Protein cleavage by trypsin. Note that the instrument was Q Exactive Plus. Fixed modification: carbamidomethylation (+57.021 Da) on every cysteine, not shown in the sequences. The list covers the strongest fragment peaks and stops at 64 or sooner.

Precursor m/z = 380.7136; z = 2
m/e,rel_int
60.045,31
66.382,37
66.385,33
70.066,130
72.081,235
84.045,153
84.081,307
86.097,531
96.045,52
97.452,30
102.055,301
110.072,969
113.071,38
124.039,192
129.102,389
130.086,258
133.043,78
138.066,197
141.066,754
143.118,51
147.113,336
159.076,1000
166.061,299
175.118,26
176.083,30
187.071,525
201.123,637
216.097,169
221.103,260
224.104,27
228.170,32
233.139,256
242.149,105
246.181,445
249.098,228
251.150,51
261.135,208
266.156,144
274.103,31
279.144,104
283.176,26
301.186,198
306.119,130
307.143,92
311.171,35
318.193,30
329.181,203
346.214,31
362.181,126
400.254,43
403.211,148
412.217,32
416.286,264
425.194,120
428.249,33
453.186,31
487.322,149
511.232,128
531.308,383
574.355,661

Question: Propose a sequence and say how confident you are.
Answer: GESAGIVK (very likely)

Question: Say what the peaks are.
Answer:
| m/z | ion |
|---|---|
| 159.076 | a(2)+ |
| 574.355 | y(6)+ |
| 86.097 | immonium L/I |
| 187.071 | b(2)+ |
| 246.181 | y(2)+ |
| 129.102 | y(1)-H2O+ |
| 147.113 | y(1)+ |
| 84.081 | immonium K-NH3 |
| 102.055 | immonium E |
| 416.286 | y(4)+ |
| 130.086 | y(1)-NH3+ |
| 72.081 | immonium V |
| 329.181 | int. SAGI |
| 216.097 | int. SAG |
| 84.045 | immonium E-H2O |
| 487.322 | y(5)+ |
| 242.149 | int. AGI |
| 228.170 | y(2)-H2O+ |
| 274.103 | b(3)+ |
| 60.045 | immonium S |

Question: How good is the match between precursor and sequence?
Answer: The calculated value is m/z 380.7136, and the resulting error is 0.0 ppm.

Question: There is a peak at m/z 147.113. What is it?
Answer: The peak at m/z 147.113 comes from y(1)+, that is, the last residue (K), charge 1+.